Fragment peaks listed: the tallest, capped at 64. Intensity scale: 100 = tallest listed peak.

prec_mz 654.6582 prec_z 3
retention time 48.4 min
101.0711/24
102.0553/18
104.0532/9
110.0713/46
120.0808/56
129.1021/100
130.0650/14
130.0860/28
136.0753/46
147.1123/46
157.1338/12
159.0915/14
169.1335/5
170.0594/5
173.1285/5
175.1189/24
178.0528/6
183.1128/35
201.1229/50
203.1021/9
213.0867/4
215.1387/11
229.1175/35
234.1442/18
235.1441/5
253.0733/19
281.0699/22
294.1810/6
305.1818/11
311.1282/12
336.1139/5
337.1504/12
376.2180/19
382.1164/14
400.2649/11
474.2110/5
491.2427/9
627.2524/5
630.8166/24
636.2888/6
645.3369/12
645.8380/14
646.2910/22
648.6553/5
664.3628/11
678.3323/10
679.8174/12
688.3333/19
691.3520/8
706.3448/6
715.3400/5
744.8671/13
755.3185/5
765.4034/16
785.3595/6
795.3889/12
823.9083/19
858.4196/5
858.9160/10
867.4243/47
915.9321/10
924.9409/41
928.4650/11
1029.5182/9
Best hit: LDSGTLDERFHSLDAASK
Estimated probability: 99%
Could also be: -
Mods: none
Elemental formula: C83H132N24O31
Calculated monoisotopic mass: 1960.9490 Da
Explained intensity: 60%
Fragment assignments: 102.06 -> imm E, 110.07 -> imm H, 120.08 -> imm F, 129.10 -> y1-18, 130.09 -> y1-17, 147.11 -> y1, 201.12 -> a2, 215.14 -> int(TL), 229.12 -> b2, 234.14 -> y2, 305.18 -> y3, 376.22 -> y4, 474.21 -> b5, 491.24 -> y5, 630.82 -> y11^2, 648.66 -> p-18^3, 679.82 -> b12^2, 688.33 -> y12^2, 691.35 -> y7, 744.87 -> y13^2, 785.36 -> b14-17^2, 795.39 -> y14^2, 823.91 -> y15^2, 858.42 -> y16-18^2, 858.92 -> y16-17^2, 867.42 -> y16^2, 915.93 -> y17-18^2, 924.94 -> y17^2

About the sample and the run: The sample was prepared from Homo sapiens. Proteolysis was carried out with trypsin. Precursor fragmentation: HCD.